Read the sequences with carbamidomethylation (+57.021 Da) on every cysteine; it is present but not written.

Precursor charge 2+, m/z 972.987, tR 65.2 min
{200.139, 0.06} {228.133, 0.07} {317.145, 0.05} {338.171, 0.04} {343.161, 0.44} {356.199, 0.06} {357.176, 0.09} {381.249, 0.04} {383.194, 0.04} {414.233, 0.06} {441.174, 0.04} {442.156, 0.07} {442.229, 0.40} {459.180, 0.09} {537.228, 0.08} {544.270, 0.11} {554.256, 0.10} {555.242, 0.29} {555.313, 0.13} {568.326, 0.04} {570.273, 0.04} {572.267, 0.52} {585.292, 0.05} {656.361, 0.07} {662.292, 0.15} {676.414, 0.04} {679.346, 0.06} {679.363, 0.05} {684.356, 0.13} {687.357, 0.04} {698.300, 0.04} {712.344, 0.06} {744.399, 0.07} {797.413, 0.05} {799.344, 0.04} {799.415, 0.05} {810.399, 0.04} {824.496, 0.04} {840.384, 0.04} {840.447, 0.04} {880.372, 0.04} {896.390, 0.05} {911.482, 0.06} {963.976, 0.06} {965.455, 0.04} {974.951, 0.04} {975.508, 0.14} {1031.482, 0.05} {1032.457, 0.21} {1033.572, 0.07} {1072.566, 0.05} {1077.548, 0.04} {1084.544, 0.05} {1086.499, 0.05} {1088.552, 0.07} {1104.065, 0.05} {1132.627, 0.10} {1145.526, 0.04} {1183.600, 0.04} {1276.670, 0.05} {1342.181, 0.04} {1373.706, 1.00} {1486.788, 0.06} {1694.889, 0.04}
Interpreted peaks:
- 676.414: y5
- 1033.572: y8 +DEL
- 1373.706: y11 +PEN
- 687.357: y11^2+
- 1486.788: y12 +L
- 459.180: b5
- 572.267: b6 +L
- 441.174: b5-H2O
- 442.156: b5-NH3
- 554.256: b6-H2O
- 555.242: b6-NH3
- 544.270: a6
- 963.976: prec-H2O^2+
- 698.300: internal PENDEL
Rank 1: AGDTNLPENDELFQLLR
Probability: 90%
Modifications: none
Elemental formula: C84H133N23O30
Monoisotopic mass: 1943.9589 Da
Matched intensity: 40%
Neutral mass: 1943.959 Da
Order not shown by the fragments: A1-N5, P7-N9, D10-L12, F13-R17

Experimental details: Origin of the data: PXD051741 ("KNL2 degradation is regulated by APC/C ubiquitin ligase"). Derived from Arabidopsis thaliana. Sample conditions: extract: IgG bead affinity purification, in-gel tryptic digest. The digest was prepared with trypsin. Instrument | maXis.